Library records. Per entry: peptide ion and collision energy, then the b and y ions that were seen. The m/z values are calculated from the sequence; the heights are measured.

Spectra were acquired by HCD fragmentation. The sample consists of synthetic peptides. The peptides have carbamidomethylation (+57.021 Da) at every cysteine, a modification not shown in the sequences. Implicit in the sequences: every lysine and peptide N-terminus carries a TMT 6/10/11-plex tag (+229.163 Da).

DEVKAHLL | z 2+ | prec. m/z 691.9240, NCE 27
345.197 110 b1+
382.245 60 y3+
453.282 30 y4+
465.787 40 b4++
474.240 90 b2+
501.305 60 b5++
519.829 20 y7++
569.835 869 b6++
573.308 40 b3+
626.377 999 b7++
810.540 40 y5+
909.608 50 y6+
930.566 30 b4+
1001.603 40 b5+
1038.651 70 y7+

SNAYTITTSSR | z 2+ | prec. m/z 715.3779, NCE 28
175.119 999 y1+
317.202 789 b1+
431.245 799 b2+
502.282 969 b3+
551.278 519 y5+
664.362 430 y6+
665.346 669 b4+
765.410 480 y7+
766.393 939 b5+
879.477 909 b6+
928.473 579 y8+
980.525 659 b7+
1113.553 709 y10+

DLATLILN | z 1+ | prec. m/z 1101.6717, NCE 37
345.197 330 b1+
458.281 999 b2+
529.318 410 b3+
630.366 709 b4+
743.450 430 b5+
856.534 180 b6+
969.618 30 b7+

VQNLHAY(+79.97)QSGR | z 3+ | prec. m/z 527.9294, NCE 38
175.119 260 y1+
232.140 90 y2+
319.172 110 y3+
329.239 160 b1+
411.245 330 b5++
446.764 130 b6++
447.231 130 y4+
449.682 519 y7++
457.297 320 b2+
506.224 60 y8++
568.279 180 b7++
571.340 999 b3+
632.308 50 b8++
684.424 729 b4+
690.261 340 y5+
704.335 30 b10++
761.298 889 y6+
821.483 30 b5+
898.357 220 y7+

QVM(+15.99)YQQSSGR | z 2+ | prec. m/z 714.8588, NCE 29
175.119 380 y1+
319.172 100 y3+
358.229 999 b1+
457.297 869 b2+
604.333 410 b3+
662.322 160 y6+
767.396 160 b4+
825.385 410 y7+
895.455 400 b5+
972.420 230 y8+
1023.513 460 b6+
1071.489 889 y9+

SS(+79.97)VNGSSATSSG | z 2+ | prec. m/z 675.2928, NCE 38
163.071 999 y2+
250.103 360 y3+
317.202 325 b1+
351.151 105 y4+
484.201 198 b2+
583.269 139 b3+
697.312 674 b4+
754.333 918 b5+
841.365 151 b6+
928.397 105 b7+
999.435 163 b8+

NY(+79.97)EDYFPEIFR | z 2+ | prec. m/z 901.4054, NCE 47
175.119 889 y1+
322.187 200 y2+
344.213 410 b1+
435.271 230 y3+
587.243 190 b2+
661.367 210 y5+
716.285 210 b3+
808.435 90 y6+
831.312 999 b4+
971.499 230 y7+
994.376 190 b5+